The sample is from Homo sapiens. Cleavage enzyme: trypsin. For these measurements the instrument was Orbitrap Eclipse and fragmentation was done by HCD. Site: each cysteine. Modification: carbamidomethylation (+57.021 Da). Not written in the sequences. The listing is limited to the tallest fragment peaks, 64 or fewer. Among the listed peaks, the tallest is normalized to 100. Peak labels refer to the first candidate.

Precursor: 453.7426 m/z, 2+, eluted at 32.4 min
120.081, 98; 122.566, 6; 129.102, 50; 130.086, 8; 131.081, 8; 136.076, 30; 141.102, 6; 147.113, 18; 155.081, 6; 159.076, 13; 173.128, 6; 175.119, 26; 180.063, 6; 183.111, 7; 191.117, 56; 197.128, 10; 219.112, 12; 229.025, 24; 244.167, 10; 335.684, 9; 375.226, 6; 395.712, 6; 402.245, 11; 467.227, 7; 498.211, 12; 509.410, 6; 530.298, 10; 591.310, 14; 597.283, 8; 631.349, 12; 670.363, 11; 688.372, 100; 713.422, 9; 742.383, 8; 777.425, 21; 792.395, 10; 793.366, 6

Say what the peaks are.
175.119 → y1
402.245 → y3
530.298 → y4
631.349 → y5
688.372 → y6
219.112 → b2
670.363 → y6-H2O
335.684 → y6-H2O²⁺
191.117 → a2
131.081 → int(GT-CO)
159.076 → int(GT)
120.081 → imm(F)

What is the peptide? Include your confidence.
AFGTQINR, near certain